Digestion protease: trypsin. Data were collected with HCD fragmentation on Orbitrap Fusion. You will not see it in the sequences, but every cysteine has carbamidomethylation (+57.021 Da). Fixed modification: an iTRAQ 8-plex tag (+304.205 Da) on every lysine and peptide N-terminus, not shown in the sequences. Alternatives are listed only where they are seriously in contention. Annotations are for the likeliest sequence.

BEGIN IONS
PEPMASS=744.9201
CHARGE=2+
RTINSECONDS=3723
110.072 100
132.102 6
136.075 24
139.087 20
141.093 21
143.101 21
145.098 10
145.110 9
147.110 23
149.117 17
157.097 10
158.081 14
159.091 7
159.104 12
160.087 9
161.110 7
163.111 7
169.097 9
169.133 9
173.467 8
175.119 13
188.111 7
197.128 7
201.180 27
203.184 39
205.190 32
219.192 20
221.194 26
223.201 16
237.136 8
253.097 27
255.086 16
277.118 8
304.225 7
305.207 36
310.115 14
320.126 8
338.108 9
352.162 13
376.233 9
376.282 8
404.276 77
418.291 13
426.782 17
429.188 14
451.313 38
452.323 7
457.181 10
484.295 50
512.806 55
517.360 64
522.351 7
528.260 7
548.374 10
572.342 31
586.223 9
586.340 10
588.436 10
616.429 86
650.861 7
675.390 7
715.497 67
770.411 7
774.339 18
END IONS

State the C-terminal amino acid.
L/I (leucine or isoleucine).

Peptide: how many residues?
The peptide is 11 residues long.

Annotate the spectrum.
110.072 [H immonium]; 616.429 [b3+]; 404.276 [b1+]; 715.497 [b4+]; 517.360 [b2+]; 512.806 [b7++]; 484.295 [b6++]; 774.339 [y7+]; 426.782 [b5++]; 310.115 [int(HDG)]; 352.162 [int(VHD)]; 588.436 [a3+]; 457.181 [int(HDGF)]; 586.340 [b8++]; 320.126 [int(DGF)]; 237.136 [int(VH)]; 376.282 [a1+]; 277.118 [int(FE)]; 650.861 [b9++]; 132.102 [y1+]

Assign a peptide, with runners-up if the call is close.
VLVVHDGFEGL
Confidence in the match: 0.99

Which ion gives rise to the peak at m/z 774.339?
Identity of m/z 774.339: y7+ - the last 7 residues (HDGFEGL), charge 1+.

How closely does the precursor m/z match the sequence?
The theoretical value, m/z 744.9218, yields a relative error of -2.3 ppm.

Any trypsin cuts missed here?
None.